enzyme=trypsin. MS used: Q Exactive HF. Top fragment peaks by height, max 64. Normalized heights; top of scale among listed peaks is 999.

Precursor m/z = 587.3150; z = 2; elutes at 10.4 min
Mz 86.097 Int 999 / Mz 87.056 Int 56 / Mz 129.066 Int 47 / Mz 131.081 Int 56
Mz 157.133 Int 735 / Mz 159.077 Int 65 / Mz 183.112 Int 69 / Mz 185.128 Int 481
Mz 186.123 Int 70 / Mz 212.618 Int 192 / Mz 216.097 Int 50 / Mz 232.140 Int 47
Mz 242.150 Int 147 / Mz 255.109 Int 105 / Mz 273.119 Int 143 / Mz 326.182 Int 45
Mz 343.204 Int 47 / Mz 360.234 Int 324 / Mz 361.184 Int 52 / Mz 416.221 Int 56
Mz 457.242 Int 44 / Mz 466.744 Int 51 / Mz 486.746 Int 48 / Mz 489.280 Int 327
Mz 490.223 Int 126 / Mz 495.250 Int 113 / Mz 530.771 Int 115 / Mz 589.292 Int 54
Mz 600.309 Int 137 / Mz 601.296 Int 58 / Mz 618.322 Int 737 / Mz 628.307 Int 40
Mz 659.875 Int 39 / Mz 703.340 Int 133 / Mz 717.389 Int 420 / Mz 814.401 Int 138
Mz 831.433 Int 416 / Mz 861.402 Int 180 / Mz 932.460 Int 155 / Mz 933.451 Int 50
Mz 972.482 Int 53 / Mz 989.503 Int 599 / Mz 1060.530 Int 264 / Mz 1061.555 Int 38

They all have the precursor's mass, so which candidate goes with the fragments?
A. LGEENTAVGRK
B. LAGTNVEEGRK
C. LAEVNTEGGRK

Candidate B. Matched b and y ions: 4 for A, 16 for B and 7 for C.

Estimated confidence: 99%
Labelled peaks:
86.097  imm L/I
87.056  imm N
129.066  AG internal
131.081  GT-CO internal
157.133  a2+
159.077  GT internal
185.128  b2+
216.097  TN internal
242.150  b3+
255.109  GTN-H2O internal
273.119  GTN internal
343.204  b4+
360.234  y3+
416.221  y7++
457.242  b5+
466.744  y8++
486.746  y9-NH3++
489.280  y4+
495.250  y9++
530.771  y10++
600.309  y5-H2O+
601.296  y5-NH3+
618.322  y5+
717.389  y6+
814.401  b8+
831.433  y7+
972.482  y9-NH3+
989.503  y9+
1060.530  y10+